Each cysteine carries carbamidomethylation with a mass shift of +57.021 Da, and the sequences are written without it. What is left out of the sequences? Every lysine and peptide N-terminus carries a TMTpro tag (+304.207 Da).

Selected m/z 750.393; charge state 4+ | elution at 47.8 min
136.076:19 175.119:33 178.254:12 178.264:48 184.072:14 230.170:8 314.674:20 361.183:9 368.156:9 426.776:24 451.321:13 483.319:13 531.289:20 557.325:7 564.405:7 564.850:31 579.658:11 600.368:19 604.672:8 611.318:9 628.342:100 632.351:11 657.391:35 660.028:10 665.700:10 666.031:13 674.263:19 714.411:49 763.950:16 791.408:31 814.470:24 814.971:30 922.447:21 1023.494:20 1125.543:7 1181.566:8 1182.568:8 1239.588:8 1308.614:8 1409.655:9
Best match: KDLYANNVM(ox)SGGTTMYPGIADR
Probability correct: 0.90
Not ruled out: none in contention
PTMs: oxidation on M9; Formula: C117[13C]14H210N30[15N]4O41S2; Calculated monoisotopic mass: 2997.5185 Da; Matched intensity: 63%; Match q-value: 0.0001; Protein: Actin, alpha skeletal muscle (Acta1, P68134); Residues: 293-314; Organism: Mus musculus
Annotated peaks:
  136.08 Imm-Y
  175.12 y(1)
  314.67 y(6)(2+)
  361.18 y(3)
  426.78 b(2)(2+)
  483.32 b(3)(2+)
  531.29 y(5)
  564.85 b(4)(2+)
  600.37 b(5)(2+)
  611.32 y(6)-17
  628.34 y(6)
  657.39 b(6)(2+)
  714.41 b(7)(2+)
  763.95 b(8)(2+)
  791.41 y(7)
  922.45 y(8)
  1023.49 y(9)
  1181.57 y(11)
  1182.57 y(11) iso1

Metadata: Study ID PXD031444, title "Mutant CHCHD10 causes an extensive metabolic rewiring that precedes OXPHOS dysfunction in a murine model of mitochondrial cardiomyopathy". The sample comes from Mus musculus. Experimental condition: material: heart. Peptides were produced with trypsin as the protease. Tandem mass spectra were obtained on Orbitrap Fusion Lumos by means of HCD fragmentation.